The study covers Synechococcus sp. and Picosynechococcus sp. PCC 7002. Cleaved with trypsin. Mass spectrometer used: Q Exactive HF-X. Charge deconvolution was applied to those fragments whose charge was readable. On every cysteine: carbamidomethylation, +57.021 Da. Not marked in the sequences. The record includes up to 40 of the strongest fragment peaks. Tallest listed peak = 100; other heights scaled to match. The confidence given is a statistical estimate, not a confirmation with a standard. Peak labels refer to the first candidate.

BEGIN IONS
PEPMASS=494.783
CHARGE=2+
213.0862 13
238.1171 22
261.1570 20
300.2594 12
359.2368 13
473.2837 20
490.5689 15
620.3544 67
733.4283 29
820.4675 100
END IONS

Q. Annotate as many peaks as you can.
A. y3 = 359.2368 | y4 = 473.2837 | y5 = 620.3544 | y6 = 733.4283 | y7 = 820.4675 | b3-H2O = 238.1171

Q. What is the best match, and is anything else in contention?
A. APSIFNAIR 99%

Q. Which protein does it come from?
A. Phosphate acyltransferase (plsX, B1XPH6, Picosynechococcus sp.), residues 309 to 317; number of other genes with the same peptide: 1.

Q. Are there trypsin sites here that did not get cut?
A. It has none.